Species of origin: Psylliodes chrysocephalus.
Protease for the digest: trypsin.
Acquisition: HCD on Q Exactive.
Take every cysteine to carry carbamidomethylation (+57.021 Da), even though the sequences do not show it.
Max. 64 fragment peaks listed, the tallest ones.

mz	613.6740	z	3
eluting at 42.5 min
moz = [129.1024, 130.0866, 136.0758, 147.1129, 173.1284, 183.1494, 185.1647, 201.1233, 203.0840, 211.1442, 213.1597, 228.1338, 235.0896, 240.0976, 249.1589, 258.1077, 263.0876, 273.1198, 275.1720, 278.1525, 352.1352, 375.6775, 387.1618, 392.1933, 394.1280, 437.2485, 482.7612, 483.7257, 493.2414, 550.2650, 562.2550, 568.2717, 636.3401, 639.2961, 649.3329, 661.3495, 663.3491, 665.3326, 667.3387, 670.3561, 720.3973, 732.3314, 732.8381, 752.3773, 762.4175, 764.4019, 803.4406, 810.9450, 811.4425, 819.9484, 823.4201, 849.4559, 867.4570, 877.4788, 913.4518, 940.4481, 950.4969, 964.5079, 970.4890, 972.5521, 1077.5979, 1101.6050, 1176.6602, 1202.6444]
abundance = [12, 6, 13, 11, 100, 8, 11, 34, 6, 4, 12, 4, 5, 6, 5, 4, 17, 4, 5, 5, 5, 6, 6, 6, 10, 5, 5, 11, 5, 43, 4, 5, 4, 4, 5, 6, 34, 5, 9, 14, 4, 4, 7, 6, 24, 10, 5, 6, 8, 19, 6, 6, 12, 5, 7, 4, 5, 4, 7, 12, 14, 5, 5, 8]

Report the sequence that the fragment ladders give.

Precursor (3+) at m/z 613.6740: neutral mass 1838.000 Da.

Starting from water plus a proton (19.018), the y series reads from the C-terminus:
y1 147.1129: +128.0951 = K
y2 278.1525: +131.0396 = M
y3 392.1933: +114.0408 = N
y4 493.2414: +101.0481 = T
y5 550.2650: +57.0236 = G
y6 663.3491: +113.0841 = L/I
y7 762.4175: +99.0684 = V
y9 972.5521: +210.1346 = a mass that would fit L/I + P
y10 1101.6050: +129.0529 = E
y11 1202.6444: +101.0394 = T
MH+ exceeds the last y ion by 636.36, corresponding to a gap (residues unknown)

b ladder as read from the N-terminus, with a proton (1.007) as the base:
b2 201.1233: +200.1160 = a mass that would fit L/I + S, or T + V
b? 867.4570: +666.3337 = a gap (residues unknown)
b? 964.5079: +97.0509 = P
b? 1077.5979: +113.0900 = L/I
b? 1176.6602: +99.0623 = V

From b 201.1233, y 1202.6444 and the neutral mass: 436.25 = a gap (residues unknown)

Together the steps give <gap 200.1160><gap 436.25>TEPLVLGTNMK, with each open stretch written as its mass. Leu and Ile weigh the same, so both are written L.

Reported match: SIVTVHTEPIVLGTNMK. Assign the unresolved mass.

200.1160 = SI (calculated 200.116)
436.25 = VTVH (calculated 436.243)
Calculated mass 1837.997 Da; observed 1838.000 Da.

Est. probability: 99%
What each peak is: 147.1129 [y1 +K], 278.1525 [y2 +M], 392.1933 [y3 +N], 493.2414 [y4 +T], 550.2650 [y5 +G], 663.3491 [y6 +L], 762.4175 [y7 +V], 972.5521 [y9 +PI], 1101.6050 [y10 +E], 1202.6444 [y11 +T], 670.3561 [y12++ +H], 819.9484 [y15++ +VTV], 201.1233 [b2 +SI], 867.4570 [b8], 964.5079 [b9 +P], 482.7612 [b9++], 1077.5979 [b10 +I], 1176.6602 [b11 +V], 129.1024 [y1-H2O], 130.0866 [y1-NH3], 661.3495 [y12-H2O++], 810.9450 [y15-H2O++], 720.3973 [b7-H2O], 173.1284 [a2], 183.1494 [int(PI-CO)], 185.1647 [int(IV-CO)], 211.1442 [int(PI)], 213.1597 [int(IV)], 273.1198 [int(GTN)], 437.2485 [int(VTVH)], 811.4425 [y15-H2O++ isotope]